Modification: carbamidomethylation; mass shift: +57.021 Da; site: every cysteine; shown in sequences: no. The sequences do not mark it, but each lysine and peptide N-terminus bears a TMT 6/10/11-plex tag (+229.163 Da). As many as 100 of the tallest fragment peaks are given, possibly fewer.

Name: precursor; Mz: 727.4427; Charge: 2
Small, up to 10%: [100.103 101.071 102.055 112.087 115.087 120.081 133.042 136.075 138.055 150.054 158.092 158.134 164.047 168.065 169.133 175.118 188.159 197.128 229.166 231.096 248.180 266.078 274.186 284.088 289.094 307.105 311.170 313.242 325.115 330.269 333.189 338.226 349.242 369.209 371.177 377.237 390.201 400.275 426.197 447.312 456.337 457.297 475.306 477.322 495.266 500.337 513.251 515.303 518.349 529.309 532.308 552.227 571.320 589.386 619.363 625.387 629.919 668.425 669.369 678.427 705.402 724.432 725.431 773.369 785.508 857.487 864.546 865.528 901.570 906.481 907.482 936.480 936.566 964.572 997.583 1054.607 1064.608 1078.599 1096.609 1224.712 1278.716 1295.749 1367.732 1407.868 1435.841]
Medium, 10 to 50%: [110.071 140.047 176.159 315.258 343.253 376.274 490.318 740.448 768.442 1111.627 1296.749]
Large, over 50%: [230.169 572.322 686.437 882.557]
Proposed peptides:
1. IGGDPVPVNK, 99%
Formula: C60[13C]8H114N14[15N]2O18 | Theoretical neutral mass: 1452.8706 Da | Error: +0.2 ppm | Share of listed intensity explained: 66% | Cleavages seen: 9 of 9 | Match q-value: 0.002 | From protein: DM10 domain-containing protein (NEMVEDRAFT_v1g192627, A7SR82) | Species: Nematostella vectensis | Termini: one end was not made by the enzyme
Peak labels: 572.32 (b4) | 230.17 (tag ion) | 686.44 (y4) | 882.56 (y6) | 376.27 (y1) | 343.25 (b1) | 768.44 (b6) | 490.32 (y2) | 315.26 (a1) | 740.45 (a6) | 1111.63 (y9) | 400.28 (b2) | 457.30 (b3) | 669.37 (b5) | 197.13 (internal-PV) | 169.13 (internal-PV-CO) | 589.39 (y3) | 964.57 (b8) | 865.53 (y6-NH3) | 1078.60 (b9) | 311.17 (internal-PVN) | 1054.61 (y8) | 785.51 (y5) | 668.43 (y4-H2O) | 936.57 (a8) | 997.58 (y7)

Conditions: Sample origin: Nematostella vectensis. Sample conditions: material: decellularized mesoglea (extracellular matrix). Protease used: trypsin. What were the spectra measured on? Q Exactive.